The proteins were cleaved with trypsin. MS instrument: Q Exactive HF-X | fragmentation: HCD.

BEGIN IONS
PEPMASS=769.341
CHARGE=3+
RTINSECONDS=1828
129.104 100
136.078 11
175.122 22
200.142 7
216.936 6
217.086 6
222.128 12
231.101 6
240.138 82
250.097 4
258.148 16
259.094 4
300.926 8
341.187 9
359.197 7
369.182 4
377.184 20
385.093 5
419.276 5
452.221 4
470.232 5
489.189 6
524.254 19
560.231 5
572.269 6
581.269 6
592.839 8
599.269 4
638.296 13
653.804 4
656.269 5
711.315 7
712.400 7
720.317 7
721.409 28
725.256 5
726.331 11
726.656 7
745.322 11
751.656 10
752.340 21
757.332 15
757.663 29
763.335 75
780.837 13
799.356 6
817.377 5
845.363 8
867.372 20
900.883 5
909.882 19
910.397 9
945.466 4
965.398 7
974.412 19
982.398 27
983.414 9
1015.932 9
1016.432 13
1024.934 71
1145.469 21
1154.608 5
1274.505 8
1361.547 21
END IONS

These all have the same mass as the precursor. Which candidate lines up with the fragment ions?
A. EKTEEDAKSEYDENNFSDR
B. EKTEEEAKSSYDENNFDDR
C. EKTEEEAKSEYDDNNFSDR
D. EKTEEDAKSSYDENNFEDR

C, peptide EKTEEEAKSEYDDNNFSDR.

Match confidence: 0.99
Assigned peaks:
mz,ion
175.122,y1
377.184,y3
524.254,y4
638.296,y5
752.340,y6
867.372,y7
982.398,y8
1145.469,y9
1274.505,y10
1361.547,y11
745.322,y12^2
780.837,y13^2
845.363,y14^2
909.882,y15^2
974.412,y16^2
1024.934,y17^2
258.148,b2
359.197,b3
817.377,b7
945.466,b8
581.269,b10^2
720.317,b12^2
965.398,b16^2
900.883,y15-H2O^2
1015.932,y17-H2O^2
1016.432,y17-NH3^2
240.138,b2-H2O
341.187,b3-H2O
470.232,b4-H2O
599.269,b5-H2O
799.356,b7-H2O
572.269,b10-H2O^2
653.804,b11-H2O^2
711.315,b12-H2O^2
763.335,precursor-H2O^3
200.142,AK internal
217.086,SE internal
231.101,TE internal
259.094,EE internal
489.189,TEEE internal
136.078,imm(Y)